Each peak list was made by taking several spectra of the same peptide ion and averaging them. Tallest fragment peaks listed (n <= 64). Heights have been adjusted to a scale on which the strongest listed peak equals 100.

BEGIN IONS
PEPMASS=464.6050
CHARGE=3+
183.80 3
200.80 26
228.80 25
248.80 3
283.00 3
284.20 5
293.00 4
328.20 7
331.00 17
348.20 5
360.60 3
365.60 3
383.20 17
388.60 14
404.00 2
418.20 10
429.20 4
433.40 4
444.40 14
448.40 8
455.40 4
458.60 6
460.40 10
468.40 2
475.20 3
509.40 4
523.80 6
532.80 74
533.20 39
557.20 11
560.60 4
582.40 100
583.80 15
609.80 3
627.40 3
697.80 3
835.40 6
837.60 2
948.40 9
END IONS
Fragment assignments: 331.00 (y3 +GVR) | 444.40 (y4 +L) | 557.20 (y5 +I) | 383.20 (y7++ +AH) | 468.40 (y9++ +AV) | 532.80 (y10++ +E) | 582.40 (y11++ +V) | 388.60 (y11+++) | 328.20 (b3 +DLV) | 627.40 (b6 +EAV) | 835.40 (b8 +AH) | 418.20 (b8++) | 948.40 (b9 +I) | 523.80 (y10-H2O++)
Interpretation: DLVEAVAHILGVR (confidence 99%)
Molecular formula: C62H106N18O18
Monoisotopic mass: 1390.7932 Da
Intensity explained: 60%
Bond coverage: 7 of 12
Residues the ladder does not order: D1-L2, A5-V6, A7-H8, G11-R13

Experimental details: The material is from Danio rerio. The method of fragmentation was CID. Fragments were measured at unit resolution, so match them within 0.5 m/z.